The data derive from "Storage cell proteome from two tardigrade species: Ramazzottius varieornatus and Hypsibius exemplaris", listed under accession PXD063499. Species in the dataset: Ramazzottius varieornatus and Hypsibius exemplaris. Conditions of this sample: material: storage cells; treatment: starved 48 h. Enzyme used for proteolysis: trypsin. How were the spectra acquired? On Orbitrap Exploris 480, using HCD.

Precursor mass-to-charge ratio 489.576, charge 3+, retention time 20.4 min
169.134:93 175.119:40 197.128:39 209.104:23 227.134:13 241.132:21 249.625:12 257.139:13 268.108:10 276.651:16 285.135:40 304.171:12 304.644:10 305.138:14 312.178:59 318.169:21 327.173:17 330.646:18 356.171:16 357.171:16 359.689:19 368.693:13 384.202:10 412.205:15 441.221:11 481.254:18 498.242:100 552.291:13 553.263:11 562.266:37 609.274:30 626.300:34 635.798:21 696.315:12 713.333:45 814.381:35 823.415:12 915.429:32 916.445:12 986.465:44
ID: PVFHATTSQGEHR
Confidence: firm, 99%
PTMs: none
Matched intensity: 90%
Bonds covered: 11 of 12
Neutral mass: 1465.706 Da
Assigned peaks:
169.13: a2
175.12: y1
197.13: b2
209.10: internal HA
241.13: b4++
249.63: y4++
257.14: internal FH-CO
276.65: b5++
285.14: internal FH
305.14: y5-NH3++
312.18: y2
318.17: b6-H2O++
327.17: b6++
356.17: internal FHA
357.17: y6++
368.69: b7-H2O++
384.20: internal VFH
412.21: b8-H2O++
441.22: y3
481.25: b4
498.24: y4
552.29: b5
553.26: y10-H2O++
562.27: y10++
609.27: y5-NH3
626.30: y5
635.80: y11++
713.33: y6
814.38: y7
823.42: b8-H2O
915.43: y8
986.47: y9